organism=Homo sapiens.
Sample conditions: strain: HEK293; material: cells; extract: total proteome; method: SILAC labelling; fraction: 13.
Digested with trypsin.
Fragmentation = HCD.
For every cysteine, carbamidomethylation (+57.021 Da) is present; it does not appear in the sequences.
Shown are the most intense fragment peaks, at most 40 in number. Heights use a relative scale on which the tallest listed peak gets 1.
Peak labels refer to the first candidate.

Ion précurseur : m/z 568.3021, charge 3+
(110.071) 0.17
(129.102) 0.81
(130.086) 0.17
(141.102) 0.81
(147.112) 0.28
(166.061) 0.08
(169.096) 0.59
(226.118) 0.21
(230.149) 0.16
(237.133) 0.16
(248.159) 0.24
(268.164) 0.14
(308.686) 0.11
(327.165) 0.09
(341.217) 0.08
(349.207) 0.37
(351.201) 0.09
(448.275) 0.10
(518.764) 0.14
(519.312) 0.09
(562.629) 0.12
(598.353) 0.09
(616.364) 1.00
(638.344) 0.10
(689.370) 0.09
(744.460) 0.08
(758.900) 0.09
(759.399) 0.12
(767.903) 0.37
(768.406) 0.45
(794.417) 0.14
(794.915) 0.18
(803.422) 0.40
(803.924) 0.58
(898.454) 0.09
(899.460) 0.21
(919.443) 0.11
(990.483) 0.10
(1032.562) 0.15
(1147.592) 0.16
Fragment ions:
147.112  y1
248.159  y2
349.207  y3
448.275  y4
519.312  y5
616.364  y6
308.686  y6++
744.460  y7
1032.562  y10
1147.592  y11
638.344  y12++
767.903  y15++
803.422  y16++
169.096  b2
226.118  b3
327.165  b4
129.102  y1-H2O
130.086  y1-NH3
230.149  y2-H2O
598.353  y6-H2O
758.900  y15-H2O++
794.417  y16-H2O++
794.915  y16-NH3++
141.102  a2
562.629  parent-NH3+++
268.164  int. PAV
759.399  y15-H2O++ isotope
768.406  y15++ isotope
803.924  y16++ isotope
Call: PAGTTKN[Deamidated]SSNKPAVTTK, strong, 95%
Elemental formula: C71H123N21O27
Monoisotopic mass: 1701.8897 Da
Explained intensity: 86%
From protein: Nucleolar and coiled-body phosphoprotein 1 (NOLC1, Q14978)
Protein positions: 380-396
Species: Homo sapiens